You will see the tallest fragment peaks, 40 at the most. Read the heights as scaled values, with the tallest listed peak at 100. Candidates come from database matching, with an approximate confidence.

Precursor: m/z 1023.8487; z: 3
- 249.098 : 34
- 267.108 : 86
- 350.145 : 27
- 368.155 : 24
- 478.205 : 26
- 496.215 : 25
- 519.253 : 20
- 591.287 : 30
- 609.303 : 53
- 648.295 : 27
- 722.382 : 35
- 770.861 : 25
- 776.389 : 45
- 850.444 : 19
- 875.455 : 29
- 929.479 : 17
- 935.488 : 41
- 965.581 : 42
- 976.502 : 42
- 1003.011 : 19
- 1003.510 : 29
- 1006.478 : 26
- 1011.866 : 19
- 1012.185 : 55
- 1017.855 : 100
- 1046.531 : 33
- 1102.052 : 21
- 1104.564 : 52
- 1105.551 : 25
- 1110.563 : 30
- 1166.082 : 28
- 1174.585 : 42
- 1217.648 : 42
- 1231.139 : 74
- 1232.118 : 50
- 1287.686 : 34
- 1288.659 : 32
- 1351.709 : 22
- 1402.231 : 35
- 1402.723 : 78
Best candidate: EHTQLLQQSSSQKDEILQTVKEEQSR (0.99)
Molecular formula: C127H213N39O49
Calculated monoisotopic mass: 3068.5374 Da
Explained intensity: 78%
Cleavages seen: 15 of 25
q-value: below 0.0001
Protein: E3 ubiquitin-protein ligase LRSAM1 (LRSAM1, Q6UWE0)
Residues: 280-305
Neutral mass: 3068.524 Da
Residues whose order the peaks leave open: E1-H2, S10-I16, E23-R26
Identified fragments: 249.098 b2-H2O, 267.108 b2, 350.145 b3-H2O, 368.155 b3, 478.205 b4-H2O, 496.215 b4, 519.253 y4, 591.287 b5-H2O, 609.303 b5, 648.295 y5, 722.382 b6, 776.389 y6, 850.444 b7, 875.455 y7, 976.502 y8, 1003.011 y17 2+, 1003.510 y17 2+ iso1, 1017.855 precursor-H2O 3+, 1046.531 y18 2+, 1102.052 y19-NH3 2+, 1104.564 y9, 1110.563 y19 2+, 1166.082 y20-NH3 2+, 1174.585 y20 2+, 1217.648 y10, 1231.139 y21 2+, 1287.686 y22 2+, 1351.709 y23 2+, 1402.231 y24 2+, 1402.723 y24 2+ iso1

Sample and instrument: The study covers Homo sapiens and Mus musculus. Digestion of the proteins employed trypsin. Spectra were acquired on Q Exactive.